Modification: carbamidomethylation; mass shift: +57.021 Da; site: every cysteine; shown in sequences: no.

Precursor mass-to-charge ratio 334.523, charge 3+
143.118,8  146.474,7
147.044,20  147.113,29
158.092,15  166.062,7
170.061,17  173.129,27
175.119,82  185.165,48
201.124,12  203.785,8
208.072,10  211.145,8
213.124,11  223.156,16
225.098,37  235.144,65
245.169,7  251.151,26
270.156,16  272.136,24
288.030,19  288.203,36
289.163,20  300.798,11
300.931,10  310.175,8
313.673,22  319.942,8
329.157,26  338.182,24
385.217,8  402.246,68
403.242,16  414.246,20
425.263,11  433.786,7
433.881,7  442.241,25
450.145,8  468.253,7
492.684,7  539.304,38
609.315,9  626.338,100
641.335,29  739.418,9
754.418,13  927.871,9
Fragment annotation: [(158.092, "y1-NH3"), (173.129, "int(IS-CO)"), (175.119, "y1"), (201.124, "int(IS)"), (223.156, "int(HL-CO)"), (225.098, "int(SH)"), (235.144, "a2"), (251.151, "int(HL)"), (270.156, "y4^2+"), (272.136, "y2-NH3"), (289.163, "y2"), (313.673, "y5^2+"), (338.182, "int(ISH)"), (385.217, "y3-NH3"), (402.246, "y3"), (539.304, "y4"), (609.315, "y5-NH3"), (626.338, "y5"), (739.418, "y6")]
Putative peptide: YVISHLNR (0.99)
Molecular formula: C45H72N14O12
Source protein: Rho GTPase-activating protein 35 (Arhgap35, P81128)
Protein positions: 1374-1381
Species: Rattus norvegicus
Residues whose order the peaks leave open: Y1-V2

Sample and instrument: The sample under study is from Rattus norvegicus. Peptides were generated by digestion with trypsin. For these measurements the instrument was Q Exactive and fragmentation was done by HCD.